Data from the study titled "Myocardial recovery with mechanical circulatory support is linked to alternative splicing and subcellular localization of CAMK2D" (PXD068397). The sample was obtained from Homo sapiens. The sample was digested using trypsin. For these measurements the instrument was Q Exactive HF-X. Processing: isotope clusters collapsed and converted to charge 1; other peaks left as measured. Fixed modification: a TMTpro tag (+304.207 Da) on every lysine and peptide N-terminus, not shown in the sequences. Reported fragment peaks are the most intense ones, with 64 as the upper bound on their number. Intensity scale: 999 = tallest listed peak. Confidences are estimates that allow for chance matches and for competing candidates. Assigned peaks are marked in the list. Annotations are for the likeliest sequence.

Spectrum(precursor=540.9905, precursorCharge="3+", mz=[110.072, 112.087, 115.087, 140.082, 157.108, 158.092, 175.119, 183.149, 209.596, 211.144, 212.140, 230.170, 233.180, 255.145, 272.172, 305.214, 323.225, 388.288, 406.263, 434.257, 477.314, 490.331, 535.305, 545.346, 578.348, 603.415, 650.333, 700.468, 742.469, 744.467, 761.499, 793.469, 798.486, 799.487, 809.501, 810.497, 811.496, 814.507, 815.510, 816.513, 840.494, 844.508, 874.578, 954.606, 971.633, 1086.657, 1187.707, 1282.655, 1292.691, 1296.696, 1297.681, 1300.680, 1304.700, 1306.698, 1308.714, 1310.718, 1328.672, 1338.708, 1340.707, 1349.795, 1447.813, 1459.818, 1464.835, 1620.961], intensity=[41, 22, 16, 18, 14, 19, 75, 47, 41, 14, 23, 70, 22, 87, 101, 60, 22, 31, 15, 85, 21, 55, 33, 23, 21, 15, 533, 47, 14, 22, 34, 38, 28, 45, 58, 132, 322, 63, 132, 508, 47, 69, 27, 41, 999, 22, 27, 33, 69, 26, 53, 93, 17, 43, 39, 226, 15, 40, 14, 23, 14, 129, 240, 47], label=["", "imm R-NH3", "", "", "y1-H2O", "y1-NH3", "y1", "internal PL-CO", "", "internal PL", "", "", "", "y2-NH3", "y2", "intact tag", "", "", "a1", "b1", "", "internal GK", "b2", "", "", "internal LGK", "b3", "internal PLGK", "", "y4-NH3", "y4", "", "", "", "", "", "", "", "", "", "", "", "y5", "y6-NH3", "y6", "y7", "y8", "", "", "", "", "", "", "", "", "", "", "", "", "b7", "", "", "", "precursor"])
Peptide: ETDPLGKPR - 99%
Chemical formula: C59[13C]14H123N15[15N]4O21
Monoisotopic mass: 1619.9492 Da
Precursor mass error: +0.3 ppm
Share of listed intensity explained: 46%
Bonds covered: 7 of 8
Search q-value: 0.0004
Protein: Target of Nesh-SH3 (ABI3BP, Q7Z7G0)
Position in protein: 782-790
Organism: Homo sapiens
Observed mass: 1619.950 Da
Residues the ladder does not order: G6-K7